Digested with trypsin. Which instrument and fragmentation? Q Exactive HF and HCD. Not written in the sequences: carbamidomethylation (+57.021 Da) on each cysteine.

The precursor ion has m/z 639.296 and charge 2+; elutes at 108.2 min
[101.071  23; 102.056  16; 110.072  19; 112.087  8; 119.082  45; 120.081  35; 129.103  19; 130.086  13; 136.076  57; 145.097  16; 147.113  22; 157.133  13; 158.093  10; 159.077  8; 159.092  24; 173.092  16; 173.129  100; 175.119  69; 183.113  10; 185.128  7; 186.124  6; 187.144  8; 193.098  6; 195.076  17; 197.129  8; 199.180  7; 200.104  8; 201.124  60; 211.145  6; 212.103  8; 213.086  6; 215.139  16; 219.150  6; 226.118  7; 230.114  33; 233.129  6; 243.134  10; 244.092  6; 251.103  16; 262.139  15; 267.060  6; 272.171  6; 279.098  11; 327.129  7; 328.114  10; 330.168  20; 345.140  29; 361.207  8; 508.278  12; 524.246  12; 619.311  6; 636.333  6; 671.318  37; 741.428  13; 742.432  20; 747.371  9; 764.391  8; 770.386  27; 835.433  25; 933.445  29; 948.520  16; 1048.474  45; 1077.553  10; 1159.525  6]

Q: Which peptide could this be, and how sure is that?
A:
1) TQDYVFSFDR, almost certain, 99%

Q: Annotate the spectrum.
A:
101.07: imm Q
112.09: imm R-NH3
120.08: imm F
136.08: imm Y
158.09: y1-NH3
175.12: y1
212.10: b2-H2O
213.09: b2-NH3
230.11: b2
327.13: b3-H2O
328.11: b3-NH3
345.14: b3
524.25: y4
671.32: y5
770.39: y6
933.45: y7
1048.47: y8

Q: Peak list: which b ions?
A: b2 and b3.

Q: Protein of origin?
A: Probable arginine--tRNA ligase, cytoplasmic (rars-1, Q19825, Caenorhabditis elegans), residues 567 to 576.

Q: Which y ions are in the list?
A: y1, y4, y5, y6, y7 and y8.

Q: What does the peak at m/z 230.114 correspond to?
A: The signal at m/z 230.114 corresponds to b2, namely the first 2 residues (TQ), charge 1+.